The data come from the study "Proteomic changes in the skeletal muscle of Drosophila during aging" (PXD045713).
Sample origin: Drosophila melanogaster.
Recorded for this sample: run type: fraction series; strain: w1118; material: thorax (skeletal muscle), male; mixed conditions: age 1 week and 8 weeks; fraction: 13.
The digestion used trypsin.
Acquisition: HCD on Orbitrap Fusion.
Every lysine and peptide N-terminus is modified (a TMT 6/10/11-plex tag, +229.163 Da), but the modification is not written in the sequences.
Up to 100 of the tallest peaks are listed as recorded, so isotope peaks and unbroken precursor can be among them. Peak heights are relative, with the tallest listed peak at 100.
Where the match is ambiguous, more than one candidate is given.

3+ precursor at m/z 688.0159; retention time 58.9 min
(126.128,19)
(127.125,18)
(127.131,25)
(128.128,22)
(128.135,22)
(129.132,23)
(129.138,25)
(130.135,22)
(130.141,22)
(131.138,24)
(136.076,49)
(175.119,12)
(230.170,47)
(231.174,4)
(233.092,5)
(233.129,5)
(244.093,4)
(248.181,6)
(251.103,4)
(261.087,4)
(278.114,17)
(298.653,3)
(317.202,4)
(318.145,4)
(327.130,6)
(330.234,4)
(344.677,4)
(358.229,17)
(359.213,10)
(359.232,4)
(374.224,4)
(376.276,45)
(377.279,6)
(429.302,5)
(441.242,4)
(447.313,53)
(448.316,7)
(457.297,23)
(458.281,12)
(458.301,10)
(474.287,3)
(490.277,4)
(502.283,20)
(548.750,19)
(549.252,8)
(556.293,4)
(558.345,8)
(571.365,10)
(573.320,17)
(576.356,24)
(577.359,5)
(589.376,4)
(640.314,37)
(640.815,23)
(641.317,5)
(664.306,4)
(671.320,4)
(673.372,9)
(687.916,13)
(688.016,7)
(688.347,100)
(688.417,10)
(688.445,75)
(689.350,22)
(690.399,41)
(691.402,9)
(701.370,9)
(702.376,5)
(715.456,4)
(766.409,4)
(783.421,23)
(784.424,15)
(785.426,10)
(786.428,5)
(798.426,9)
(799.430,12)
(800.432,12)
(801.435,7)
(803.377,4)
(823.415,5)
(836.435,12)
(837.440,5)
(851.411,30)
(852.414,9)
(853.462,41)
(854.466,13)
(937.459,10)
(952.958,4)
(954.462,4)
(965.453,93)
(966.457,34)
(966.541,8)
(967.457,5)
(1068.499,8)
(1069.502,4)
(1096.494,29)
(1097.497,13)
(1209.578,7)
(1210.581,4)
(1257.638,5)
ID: SGQADYNMLYNEAK
Reliability: 99%
Share of listed intensity explained: 61%
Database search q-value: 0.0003
Neutral mass: 2061.026 Da
Order not fixed by the main ion series: D5-Y6
Fragment annotation:
m/z 126.128: reporter ion
m/z 127.125: reporter ion
m/z 127.131: reporter ion
m/z 128.128: reporter ion
m/z 128.135: reporter ion
m/z 129.132: reporter ion
m/z 129.138: reporter ion
m/z 130.135: reporter ion
m/z 130.141: reporter ion
m/z 131.138: reporter ion
m/z 136.076: imm(Y)
m/z 230.170: tag ion
m/z 231.174: tag ion M+1
m/z 244.093: int NE
m/z 278.114: int YN
m/z 317.202: b1
m/z 374.224: b2
m/z 376.276: y1
m/z 377.279: y1 M+1
m/z 429.302: y2-H2O
m/z 447.313: y2
m/z 448.316: y2 M+1
m/z 474.287: a3
m/z 502.283: b3
m/z 556.293: b4-NH3
m/z 558.345: y3-H2O
m/z 573.320: b4
m/z 576.356: y3
m/z 577.359: y3 M+1
m/z 671.320: b5-NH3
m/z 673.372: y4-NH3
m/z 688.016: parent³⁺
m/z 690.399: y4
m/z 691.402: y4 M+1
m/z 823.415: a6
m/z 836.435: y5-NH3
m/z 837.440: y5-NH3 M+1
m/z 851.411: b6
m/z 852.414: b6 M+1
m/z 853.462: y5
m/z 854.466: y5 M+1
m/z 937.459: a7
m/z 965.453: b7
m/z 966.457: b7 M+1
m/z 966.541: y6
m/z 967.457: b7 M+2
m/z 1068.499: a8
m/z 1069.502: a8 M+1
m/z 1096.494: b8
m/z 1097.497: b8 M+1
m/z 1209.578: b9
m/z 1210.581: b9 M+1